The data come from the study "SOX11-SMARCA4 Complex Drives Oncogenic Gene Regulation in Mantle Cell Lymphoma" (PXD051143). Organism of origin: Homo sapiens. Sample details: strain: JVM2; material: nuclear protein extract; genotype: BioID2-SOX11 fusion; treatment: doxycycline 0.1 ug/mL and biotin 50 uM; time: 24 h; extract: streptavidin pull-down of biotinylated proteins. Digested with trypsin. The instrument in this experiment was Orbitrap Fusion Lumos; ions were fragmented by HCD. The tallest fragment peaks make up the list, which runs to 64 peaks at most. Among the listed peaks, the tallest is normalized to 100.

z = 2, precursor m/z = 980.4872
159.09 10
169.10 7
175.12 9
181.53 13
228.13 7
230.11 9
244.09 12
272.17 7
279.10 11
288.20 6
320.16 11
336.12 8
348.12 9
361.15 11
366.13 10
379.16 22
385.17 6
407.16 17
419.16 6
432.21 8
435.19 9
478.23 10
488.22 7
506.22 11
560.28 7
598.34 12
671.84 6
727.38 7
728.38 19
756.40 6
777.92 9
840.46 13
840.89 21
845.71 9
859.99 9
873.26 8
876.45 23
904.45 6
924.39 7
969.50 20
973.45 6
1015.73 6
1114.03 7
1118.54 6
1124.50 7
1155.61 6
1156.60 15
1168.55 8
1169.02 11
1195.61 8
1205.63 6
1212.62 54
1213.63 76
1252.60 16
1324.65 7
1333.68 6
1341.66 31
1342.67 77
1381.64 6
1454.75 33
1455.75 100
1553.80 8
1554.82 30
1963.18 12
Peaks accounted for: 175.12: y1 +R, 288.20: y2 +L, 598.34: y4 +FY, 727.38: y5 +E, 840.46: y6 +L, 969.50: y7 +E, 1155.61: y8 +K[Carboxymethyl], 1212.62: y9 +G, 1341.66: y10 +E, 1454.75: y11 +L, 244.09: b3 +ADG, 407.16: b4 +Y, 506.22: b5 +V, 1195.61: y9-NH3, 488.22: b5-H2O, 973.45: b9-H2O, 379.16: a4, 478.23: a5, 320.16: int. GYV, 336.12: int. DGY, 435.19: int. DGYV, 1213.63: y9 M+1
Top candidate: ADGYVLEGK[Carboxymethyl]ELEFYLR (likely)
Precursor neutral mass: 1958.960 Da